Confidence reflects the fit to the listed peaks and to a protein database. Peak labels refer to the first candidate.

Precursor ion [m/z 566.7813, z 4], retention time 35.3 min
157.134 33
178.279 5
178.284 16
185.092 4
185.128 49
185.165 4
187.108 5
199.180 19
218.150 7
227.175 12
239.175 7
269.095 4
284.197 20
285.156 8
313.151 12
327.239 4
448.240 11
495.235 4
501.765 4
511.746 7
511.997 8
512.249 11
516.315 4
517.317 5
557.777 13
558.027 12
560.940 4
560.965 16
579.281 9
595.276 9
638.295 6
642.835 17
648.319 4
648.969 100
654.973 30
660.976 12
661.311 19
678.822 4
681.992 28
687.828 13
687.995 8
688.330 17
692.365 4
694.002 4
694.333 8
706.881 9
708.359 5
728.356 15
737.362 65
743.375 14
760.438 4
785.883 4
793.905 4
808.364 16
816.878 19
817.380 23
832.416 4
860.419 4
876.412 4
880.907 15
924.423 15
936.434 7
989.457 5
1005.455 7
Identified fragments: a2 at 157.134, b2 at 185.128, b3 at 284.197, y9²⁺ at 501.765, y10-NH3²⁺ at 557.777, y19³⁺ at 660.976, y19³⁺+i at 661.311, y20³⁺ at 694.002, y20³⁺+i at 694.333, y7 at 832.416
Hits:
1. ALVPSGASTGEYEAVELRDGDK	60%
Observed mass: 2263.096 Da

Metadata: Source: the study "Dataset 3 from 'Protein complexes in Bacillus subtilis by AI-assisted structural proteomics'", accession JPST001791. Material from Bacillus subtilis subsp. subtilis str. 168 was analysed. Conditions of this sample: strain: 168; material: cells, soluble proteome; treatment: in-cell crosslinking with DSSO; extract: crosslinked peptides enriched by cation exchange and size exclusion chromatography. Protease: trypsin. Acquisition was done on Orbitrap Fusion Lumos.